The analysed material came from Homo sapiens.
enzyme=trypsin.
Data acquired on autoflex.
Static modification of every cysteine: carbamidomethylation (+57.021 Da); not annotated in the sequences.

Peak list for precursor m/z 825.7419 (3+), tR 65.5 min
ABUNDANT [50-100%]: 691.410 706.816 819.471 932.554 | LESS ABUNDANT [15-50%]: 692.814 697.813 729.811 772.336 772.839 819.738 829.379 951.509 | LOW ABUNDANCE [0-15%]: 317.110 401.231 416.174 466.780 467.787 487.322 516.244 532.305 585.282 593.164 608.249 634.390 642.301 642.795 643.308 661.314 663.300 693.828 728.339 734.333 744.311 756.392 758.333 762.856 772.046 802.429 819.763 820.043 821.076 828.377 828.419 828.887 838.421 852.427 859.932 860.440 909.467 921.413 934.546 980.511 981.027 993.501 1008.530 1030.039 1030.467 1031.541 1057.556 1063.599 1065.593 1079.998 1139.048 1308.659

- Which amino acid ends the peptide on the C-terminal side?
  It is lysine (K).

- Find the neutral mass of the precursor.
  Result 2474.204 Da; calc: (m/z − 1.00728) × 3.

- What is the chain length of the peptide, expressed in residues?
  It has 23 residues.

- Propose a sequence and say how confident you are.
  VVGIHM[Oxidation]QGLGCDEMLQGFAVAVK
Reliability: 99%

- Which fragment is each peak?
  466.78 is y9(2+) | 487.32 is y5 | 532.31 is y10(2+) | 634.39 is y6 | 642.30 is b12(2+) | 691.41 is y7 | 697.81 is b13-H2O(2+) | 706.82 is b13(2+) | 762.86 is y14(2+) | 772.34 is b14(2+) | 772.84 is b14(2+) isotope | 819.47 is y8 | 819.74 is parent-H2O(3+) | 828.89 is b15(2+) | 838.42 is b8 | 921.41 is b17(2+) | 932.55 is y9 | 951.51 is b9 | 1008.53 is b10 | 1030.47 is b19(2+) | 1063.60 is y10 | 1080.00 is b20(2+) | 1139.05 is y21(2+)

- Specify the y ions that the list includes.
  y5, y6, y7, y8, y9, y10, y14 and y21.

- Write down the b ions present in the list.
  b8, b9, b10, b12, b13, b14, b15, b17, b19 and b20.